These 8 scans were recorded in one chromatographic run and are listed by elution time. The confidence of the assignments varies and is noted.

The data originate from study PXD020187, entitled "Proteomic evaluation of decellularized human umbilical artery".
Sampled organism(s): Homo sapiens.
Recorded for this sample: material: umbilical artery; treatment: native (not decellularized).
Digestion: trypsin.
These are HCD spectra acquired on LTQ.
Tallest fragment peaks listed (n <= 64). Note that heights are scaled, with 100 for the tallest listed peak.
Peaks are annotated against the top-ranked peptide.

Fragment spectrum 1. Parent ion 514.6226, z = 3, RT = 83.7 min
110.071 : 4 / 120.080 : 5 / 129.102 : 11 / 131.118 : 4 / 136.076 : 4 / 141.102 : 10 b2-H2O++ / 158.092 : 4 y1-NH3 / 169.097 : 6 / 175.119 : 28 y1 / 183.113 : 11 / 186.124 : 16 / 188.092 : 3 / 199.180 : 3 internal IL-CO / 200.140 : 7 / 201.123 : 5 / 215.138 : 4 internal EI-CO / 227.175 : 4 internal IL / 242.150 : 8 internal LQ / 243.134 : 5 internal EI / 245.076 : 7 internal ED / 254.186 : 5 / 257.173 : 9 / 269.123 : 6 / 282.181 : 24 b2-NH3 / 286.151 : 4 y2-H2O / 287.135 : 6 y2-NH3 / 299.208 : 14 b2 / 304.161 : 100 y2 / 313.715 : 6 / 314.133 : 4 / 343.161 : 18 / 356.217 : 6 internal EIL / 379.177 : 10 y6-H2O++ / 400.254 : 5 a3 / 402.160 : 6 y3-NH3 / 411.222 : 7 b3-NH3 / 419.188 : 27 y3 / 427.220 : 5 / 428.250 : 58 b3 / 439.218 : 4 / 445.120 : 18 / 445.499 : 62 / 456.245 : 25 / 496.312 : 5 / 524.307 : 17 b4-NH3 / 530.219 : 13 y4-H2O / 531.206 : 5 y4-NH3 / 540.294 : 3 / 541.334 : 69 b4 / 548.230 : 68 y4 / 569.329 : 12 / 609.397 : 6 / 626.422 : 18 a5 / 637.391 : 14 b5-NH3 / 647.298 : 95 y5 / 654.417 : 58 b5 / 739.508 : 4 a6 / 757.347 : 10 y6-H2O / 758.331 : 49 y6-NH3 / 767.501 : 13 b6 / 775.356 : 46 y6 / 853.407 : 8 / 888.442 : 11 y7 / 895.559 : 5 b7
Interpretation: [+57.0215]-LKEILLQVEDER
Reliability: 50%
Could also be: LK[+57.0215]EILLQVEDER, probability 20%; another sequence or form, probability 30%

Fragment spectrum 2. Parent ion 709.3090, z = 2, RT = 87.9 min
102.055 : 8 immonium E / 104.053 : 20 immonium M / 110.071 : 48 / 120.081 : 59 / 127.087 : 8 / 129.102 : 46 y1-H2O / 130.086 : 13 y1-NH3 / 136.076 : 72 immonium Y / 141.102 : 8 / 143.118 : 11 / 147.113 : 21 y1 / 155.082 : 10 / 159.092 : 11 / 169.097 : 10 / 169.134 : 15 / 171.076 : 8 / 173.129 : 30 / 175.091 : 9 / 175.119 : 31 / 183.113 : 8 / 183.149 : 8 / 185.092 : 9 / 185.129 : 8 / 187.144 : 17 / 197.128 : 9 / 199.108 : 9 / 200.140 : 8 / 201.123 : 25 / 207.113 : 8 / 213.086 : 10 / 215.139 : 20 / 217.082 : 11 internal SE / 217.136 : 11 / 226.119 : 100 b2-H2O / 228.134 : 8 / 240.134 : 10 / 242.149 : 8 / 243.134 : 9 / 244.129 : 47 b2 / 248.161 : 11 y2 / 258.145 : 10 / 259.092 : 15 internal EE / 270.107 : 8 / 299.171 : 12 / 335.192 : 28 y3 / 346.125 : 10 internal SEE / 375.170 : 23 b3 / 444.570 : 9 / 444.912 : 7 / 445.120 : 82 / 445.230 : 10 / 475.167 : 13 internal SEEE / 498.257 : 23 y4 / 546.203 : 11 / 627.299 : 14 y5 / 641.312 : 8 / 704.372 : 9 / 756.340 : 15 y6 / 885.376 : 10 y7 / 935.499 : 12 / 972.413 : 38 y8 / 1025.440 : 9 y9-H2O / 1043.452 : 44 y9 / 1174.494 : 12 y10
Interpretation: [+43.0058]-SLMASEEEYSTK
Reliability: 85%
Could also be: another sequence or form, probability 15%
Precursor error: -3.1 ppm

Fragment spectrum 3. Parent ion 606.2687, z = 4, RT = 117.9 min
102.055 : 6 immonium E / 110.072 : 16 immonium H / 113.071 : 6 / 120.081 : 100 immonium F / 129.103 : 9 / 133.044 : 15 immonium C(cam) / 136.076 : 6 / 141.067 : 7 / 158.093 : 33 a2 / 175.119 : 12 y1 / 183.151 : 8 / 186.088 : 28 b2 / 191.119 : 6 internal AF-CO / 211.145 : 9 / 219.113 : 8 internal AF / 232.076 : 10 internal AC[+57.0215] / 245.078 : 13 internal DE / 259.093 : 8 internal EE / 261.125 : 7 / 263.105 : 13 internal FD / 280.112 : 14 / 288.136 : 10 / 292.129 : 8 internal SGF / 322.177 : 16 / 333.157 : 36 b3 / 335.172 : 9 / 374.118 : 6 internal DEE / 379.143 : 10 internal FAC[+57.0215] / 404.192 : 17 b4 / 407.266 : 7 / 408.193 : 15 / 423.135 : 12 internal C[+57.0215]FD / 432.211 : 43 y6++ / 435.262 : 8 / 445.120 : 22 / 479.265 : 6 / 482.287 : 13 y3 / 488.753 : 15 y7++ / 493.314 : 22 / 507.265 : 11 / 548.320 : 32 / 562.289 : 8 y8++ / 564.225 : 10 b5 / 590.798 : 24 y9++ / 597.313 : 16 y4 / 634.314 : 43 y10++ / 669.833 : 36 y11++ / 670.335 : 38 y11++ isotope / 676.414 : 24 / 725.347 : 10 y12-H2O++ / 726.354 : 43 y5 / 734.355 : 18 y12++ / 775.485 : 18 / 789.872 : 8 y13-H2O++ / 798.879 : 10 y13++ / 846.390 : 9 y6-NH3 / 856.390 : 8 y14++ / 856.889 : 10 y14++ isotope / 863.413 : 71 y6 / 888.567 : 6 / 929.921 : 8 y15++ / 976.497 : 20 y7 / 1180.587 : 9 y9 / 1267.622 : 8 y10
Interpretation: NAFAC[+57.0215]FDEEASGFIHEDH[+57.0215]LR
Reliability: 75%
Could also be: another sequence or form, probability 25%

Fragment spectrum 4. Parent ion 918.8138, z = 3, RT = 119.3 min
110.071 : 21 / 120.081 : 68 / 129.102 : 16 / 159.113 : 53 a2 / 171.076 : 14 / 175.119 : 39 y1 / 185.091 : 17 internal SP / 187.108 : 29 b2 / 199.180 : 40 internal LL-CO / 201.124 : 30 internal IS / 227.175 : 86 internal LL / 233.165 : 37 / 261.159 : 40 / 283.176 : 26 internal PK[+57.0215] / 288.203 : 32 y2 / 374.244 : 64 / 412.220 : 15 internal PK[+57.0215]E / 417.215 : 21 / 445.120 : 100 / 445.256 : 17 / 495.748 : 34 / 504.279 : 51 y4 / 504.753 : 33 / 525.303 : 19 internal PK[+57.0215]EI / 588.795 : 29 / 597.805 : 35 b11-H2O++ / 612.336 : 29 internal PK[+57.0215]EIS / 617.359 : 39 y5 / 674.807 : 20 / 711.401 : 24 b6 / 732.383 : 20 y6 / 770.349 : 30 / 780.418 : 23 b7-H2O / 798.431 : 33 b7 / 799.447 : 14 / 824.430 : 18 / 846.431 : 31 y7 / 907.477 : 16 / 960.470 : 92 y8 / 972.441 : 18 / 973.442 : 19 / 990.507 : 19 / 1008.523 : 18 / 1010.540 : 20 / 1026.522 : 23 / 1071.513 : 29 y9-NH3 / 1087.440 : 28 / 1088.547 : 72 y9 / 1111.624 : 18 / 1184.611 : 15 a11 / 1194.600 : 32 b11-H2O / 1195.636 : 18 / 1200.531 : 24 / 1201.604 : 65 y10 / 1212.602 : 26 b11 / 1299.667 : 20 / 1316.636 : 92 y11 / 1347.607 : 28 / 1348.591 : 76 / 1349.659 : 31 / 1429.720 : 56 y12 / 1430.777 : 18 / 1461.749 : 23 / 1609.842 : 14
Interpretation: SVPK[+57.0215]EISPDTTLLDLQNNDISELR
Reliability: 60%
Could also be: SVPKE[+57.0215]ISPDTTLLDLQNNDISELR, probability 5%; another sequence or form, probability 35%

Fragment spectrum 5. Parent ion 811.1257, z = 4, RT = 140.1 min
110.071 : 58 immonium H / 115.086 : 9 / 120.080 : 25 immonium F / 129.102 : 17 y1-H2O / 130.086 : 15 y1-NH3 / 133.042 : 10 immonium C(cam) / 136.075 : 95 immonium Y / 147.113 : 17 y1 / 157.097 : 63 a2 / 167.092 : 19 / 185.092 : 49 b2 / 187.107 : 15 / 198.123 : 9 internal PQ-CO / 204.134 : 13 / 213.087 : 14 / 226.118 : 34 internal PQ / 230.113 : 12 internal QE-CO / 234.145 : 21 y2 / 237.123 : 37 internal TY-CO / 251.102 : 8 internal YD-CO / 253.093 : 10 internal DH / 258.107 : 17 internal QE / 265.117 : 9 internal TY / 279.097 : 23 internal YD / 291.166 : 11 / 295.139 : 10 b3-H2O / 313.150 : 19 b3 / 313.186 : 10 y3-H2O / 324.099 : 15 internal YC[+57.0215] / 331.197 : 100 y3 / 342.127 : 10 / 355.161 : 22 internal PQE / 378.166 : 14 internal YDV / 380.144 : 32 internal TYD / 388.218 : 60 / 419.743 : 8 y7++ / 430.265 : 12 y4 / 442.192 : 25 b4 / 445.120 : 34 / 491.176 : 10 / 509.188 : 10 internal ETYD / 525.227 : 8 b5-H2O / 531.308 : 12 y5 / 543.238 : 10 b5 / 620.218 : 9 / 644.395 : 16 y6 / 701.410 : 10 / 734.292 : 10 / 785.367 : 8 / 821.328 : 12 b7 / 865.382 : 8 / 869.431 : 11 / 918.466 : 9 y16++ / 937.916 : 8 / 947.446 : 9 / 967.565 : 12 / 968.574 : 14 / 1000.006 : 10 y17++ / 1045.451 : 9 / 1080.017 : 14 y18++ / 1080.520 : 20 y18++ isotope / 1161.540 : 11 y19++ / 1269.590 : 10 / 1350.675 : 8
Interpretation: SPQETYDVYC[+57.0215]YVDHLDGDVFH[+57.0215]LTVPSK
Reliability: 60%
Could also be: SPQETYDVYC[+57.0215]YVDH[+57.0215]LDGDVFHLTVPSK, probability 10%; another sequence or form, probability 30%

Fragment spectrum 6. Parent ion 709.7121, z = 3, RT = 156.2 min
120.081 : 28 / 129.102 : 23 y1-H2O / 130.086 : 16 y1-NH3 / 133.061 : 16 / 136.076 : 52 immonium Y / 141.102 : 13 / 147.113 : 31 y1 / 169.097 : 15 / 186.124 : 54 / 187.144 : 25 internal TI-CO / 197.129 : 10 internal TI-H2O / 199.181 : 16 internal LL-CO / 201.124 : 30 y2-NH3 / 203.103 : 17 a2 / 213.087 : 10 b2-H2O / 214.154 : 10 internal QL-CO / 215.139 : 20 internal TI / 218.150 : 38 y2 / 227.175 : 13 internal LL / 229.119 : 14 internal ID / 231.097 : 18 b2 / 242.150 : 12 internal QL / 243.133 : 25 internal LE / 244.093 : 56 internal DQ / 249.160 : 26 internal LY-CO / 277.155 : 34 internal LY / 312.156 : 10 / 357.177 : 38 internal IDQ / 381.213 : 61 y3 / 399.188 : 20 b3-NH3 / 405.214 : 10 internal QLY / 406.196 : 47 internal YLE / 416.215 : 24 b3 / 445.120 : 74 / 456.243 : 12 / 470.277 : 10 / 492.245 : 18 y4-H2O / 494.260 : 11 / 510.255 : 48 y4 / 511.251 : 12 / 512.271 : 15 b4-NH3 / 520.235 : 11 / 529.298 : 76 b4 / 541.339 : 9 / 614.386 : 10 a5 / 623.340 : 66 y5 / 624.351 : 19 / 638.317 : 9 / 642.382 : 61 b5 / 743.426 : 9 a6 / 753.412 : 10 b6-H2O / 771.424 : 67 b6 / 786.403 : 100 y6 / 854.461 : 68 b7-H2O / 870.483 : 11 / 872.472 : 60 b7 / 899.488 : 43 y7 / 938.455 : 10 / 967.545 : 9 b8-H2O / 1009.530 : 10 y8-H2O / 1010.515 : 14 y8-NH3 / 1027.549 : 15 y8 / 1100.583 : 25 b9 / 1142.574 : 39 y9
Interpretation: TEK[+57.0215]LLETIDQLYLEYAK
Reliability: 70%
Could also be: another sequence or form, probability 30%

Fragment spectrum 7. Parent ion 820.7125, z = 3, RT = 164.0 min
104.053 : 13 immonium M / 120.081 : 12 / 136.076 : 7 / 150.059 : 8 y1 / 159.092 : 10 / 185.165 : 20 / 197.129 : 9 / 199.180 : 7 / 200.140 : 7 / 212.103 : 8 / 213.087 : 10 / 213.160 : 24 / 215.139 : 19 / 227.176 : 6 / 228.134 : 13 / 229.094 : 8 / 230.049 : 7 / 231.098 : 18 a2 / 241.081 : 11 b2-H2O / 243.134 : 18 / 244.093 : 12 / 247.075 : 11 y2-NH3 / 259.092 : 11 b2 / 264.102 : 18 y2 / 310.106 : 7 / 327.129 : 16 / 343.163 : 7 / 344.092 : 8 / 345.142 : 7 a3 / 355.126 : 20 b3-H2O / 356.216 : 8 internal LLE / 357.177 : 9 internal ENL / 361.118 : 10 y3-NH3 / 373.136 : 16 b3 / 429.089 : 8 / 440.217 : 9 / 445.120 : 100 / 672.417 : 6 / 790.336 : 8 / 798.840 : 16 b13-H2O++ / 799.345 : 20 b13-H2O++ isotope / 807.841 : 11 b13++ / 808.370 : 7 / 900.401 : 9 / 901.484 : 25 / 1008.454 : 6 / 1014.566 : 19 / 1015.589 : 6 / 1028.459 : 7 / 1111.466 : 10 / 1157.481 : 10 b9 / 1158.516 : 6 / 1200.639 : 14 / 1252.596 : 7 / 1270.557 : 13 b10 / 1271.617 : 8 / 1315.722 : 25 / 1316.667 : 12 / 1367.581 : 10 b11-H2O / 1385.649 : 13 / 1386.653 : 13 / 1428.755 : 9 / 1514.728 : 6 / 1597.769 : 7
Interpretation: EENLSMH[+57.0215]QMLDQTLLELNNM
Reliability: 35%
Could also be: another sequence or form, probability 65%

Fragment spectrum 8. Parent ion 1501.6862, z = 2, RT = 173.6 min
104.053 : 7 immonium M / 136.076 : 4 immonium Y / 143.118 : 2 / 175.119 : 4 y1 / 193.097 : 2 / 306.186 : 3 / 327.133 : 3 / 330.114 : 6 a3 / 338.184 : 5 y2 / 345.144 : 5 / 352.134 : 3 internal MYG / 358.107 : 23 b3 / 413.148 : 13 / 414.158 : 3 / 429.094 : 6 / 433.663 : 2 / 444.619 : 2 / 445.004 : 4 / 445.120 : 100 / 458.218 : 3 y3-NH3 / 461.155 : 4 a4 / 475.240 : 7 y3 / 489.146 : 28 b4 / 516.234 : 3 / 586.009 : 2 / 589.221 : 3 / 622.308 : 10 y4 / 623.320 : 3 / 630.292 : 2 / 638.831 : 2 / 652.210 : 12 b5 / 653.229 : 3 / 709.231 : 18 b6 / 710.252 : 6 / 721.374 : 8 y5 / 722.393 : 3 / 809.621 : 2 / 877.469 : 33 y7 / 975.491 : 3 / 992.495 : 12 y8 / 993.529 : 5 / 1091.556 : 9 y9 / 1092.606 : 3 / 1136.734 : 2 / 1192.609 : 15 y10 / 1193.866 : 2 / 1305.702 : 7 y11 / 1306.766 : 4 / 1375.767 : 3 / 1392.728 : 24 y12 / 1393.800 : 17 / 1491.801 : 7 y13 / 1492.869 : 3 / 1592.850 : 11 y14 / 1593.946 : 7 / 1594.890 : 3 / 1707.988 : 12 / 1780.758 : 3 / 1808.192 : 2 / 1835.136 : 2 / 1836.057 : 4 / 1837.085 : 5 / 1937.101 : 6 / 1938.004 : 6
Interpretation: C[+39.9949]DVMYGIEDTQDTVSLTVDGVVFHYR
Reliability: 70%
Could also be: another sequence or form, probability 30%